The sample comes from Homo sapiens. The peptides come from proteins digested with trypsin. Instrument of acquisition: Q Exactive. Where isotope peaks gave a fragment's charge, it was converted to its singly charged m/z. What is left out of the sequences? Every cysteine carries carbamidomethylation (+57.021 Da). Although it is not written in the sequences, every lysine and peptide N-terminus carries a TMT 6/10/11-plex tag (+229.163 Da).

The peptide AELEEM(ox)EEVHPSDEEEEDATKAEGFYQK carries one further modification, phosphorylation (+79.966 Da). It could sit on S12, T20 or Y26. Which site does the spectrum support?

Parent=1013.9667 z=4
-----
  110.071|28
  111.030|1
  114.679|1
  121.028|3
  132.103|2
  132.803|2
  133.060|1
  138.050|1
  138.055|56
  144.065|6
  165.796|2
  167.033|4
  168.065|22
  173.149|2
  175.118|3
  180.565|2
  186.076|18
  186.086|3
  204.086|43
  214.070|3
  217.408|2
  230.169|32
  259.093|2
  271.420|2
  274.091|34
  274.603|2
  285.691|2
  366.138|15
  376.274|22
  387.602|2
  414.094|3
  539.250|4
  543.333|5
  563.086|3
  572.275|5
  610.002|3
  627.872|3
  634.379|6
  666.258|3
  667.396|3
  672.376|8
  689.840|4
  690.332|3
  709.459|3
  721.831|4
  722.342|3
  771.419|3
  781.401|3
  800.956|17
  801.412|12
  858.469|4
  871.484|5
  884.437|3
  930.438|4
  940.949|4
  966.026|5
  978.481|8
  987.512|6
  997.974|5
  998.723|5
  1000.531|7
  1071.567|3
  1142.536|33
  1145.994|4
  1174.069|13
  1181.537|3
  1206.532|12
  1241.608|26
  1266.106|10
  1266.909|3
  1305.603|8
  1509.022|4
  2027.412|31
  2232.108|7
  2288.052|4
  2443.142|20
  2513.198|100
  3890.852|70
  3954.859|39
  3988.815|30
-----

The modification is on S12: AELEEM(ox)EEVHPS(ph)DEEEEDATKAEGFYQK. The fragment evidence, y10²⁺ at 800.956, y16²⁺ at 1174.069 and y15 at 2232.108, agrees with S12 but not with T20. Placement on S12 fits y10²⁺ at 800.956, y16²⁺ at 1174.069 and y15 at 2232.108; placement on Y26 does not.

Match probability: 0.99
Identified fragments: 110.071 is H immonium, 230.169 is whole tag, 376.274 is y1, 543.333 is b3, 667.396 is y3, 672.376 is b4, 721.831 is b10²⁺, 800.956 is y10²⁺, 801.412 is b5, 858.469 is y11²⁺, 871.484 is y5, 930.438 is b6-H2O, 987.512 is y13²⁺, 1000.531 is y6, 1071.567 is y7, 1142.536 is b8-CH4SO, 1174.069 is y16²⁺, 1206.532 is b8, 1241.608 is b9-CH4SO, 1305.603 is b9, 2232.108 is y15, 2513.198 is y18-H3PO4